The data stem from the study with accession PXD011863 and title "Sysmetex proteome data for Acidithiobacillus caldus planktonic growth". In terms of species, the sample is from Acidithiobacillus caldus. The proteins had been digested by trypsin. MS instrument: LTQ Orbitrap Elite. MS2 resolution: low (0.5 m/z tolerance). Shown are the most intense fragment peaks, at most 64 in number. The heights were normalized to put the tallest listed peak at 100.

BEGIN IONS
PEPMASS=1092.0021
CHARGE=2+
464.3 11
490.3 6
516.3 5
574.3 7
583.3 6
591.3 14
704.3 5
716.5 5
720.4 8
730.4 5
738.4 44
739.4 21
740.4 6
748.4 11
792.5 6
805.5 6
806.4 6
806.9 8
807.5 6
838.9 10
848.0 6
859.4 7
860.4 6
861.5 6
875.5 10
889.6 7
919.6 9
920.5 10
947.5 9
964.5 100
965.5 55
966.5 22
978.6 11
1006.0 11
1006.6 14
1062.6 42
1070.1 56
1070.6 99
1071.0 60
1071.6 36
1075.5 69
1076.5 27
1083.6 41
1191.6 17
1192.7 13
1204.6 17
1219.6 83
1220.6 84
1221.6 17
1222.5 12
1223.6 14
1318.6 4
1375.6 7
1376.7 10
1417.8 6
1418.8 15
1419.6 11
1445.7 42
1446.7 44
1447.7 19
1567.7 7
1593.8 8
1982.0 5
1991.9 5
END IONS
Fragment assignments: 964.5 (y7) | 1219.6 (b11) | 1075.5 (y8-18) | 965.5 (y7 iso1) | 1446.7 (b13 iso1) | 738.4 (y5) | 1445.7 (b13) | 1062.6 (a10) | 739.4 (y5 iso1) | 1191.6 (a11) | 1204.6 (y9-18) | 1418.8 (y11-17) | 591.3 (y4) | 748.4 (b7) | 1419.6 (y11-17 iso1) | 1006.0 (y16(2+)) | 464.3 (b5) | 947.5 (y7-17) | 720.4 (a7 or y5-18) | 574.3 (y4-17) | 490.3 (y3) | 805.5 (b8) | 583.3 (b6-18) | 730.4 (b7-18) | 1991.9 (b17-17)
Candidates:
- TAAYGHFGREEPEFTWER [0.99]
Calculated mass: 2181.9868 Da
Precursor mass error: +1.3 ppm
Cleavages seen: 8 of 17
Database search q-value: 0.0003
Observed mass: 2181.990 Da
Order not shown by the fragments: T1-A2, A3-G5, H6-F7, R9-E11, P12-E13, W16-R18